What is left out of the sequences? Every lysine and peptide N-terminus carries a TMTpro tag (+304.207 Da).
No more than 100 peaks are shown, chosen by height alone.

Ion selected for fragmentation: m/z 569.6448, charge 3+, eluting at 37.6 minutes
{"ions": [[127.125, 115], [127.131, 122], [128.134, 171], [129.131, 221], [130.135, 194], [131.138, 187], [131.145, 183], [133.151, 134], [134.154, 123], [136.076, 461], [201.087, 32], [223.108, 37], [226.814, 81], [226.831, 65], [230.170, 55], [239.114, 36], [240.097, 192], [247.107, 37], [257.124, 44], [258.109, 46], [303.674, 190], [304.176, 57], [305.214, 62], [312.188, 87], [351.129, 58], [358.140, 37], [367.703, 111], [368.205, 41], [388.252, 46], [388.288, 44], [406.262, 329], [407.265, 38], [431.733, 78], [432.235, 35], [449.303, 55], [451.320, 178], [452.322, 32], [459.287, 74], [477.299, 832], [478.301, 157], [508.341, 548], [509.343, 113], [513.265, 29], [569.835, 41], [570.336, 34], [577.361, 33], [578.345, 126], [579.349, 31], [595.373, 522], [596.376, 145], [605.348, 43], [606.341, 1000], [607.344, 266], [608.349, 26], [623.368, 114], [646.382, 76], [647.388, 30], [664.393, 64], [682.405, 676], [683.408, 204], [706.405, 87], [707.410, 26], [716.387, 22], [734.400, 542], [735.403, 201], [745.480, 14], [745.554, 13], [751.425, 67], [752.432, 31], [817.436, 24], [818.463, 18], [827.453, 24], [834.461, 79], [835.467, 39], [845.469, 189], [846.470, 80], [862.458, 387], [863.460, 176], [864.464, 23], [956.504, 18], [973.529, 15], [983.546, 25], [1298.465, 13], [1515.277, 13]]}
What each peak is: 127.125 tag reporter; 127.131 tag reporter; 128.134 tag reporter; 129.131 tag reporter; 130.135 tag reporter; 131.138 tag reporter; 131.145 tag reporter; 133.151 tag reporter; 134.154 tag reporter; 136.076 Y immonium; 201.087 int AE; 240.097 int EQ-18; 257.124 int QQ; 258.109 int EQ; 305.214 intact tag; 406.262 b1; 407.265 b1 13C; 449.303 a2; 451.320 y1; 452.322 y1 13C; 459.287 b2-18; 477.299 b2; 478.301 b2 13C; 508.341 y2; 509.343 y2 13C; 577.361 y3-18; 578.345 a3; 579.349 a3 13C; 595.373 y3; 596.376 y3 13C; 606.341 b3; 607.344 b3 13C; 608.349 b3 13C2; 664.393 y4-18; 682.405 y4; 683.408 y4 13C; 706.405 a4; 707.410 a4 13C; 716.387 b4-18; 734.400 b4; 735.403 b4 13C; 827.453 y5-18; 834.461 a5; 835.467 a5 13C; 845.469 y5; 846.470 y5 13C; 862.458 b5; 863.460 b5 13C; 864.464 b5 13C2; 956.504 y6-17; 973.529 y6
Leading candidate: TAEQQYSSGK
Confidence: 99%
Modified residues: only the fixed ones | Error: -0.4 ppm | Bond coverage: 9 of 9 | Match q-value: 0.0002 | Organism: Bdellovibrio bacteriovorus | Residues the ladder does not order: none

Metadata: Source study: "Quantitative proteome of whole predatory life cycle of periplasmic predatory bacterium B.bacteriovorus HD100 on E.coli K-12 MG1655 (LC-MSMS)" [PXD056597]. Sample: Bdellovibrio bacteriovorus HD100. Sample conditions: strain: HD100 and K-12 MG1655; material: cell pellet; genotype: wild type; medium: Ca/HEPES buffer. Digestion was done with trypsin. Run on Orbitrap Fusion Lumos.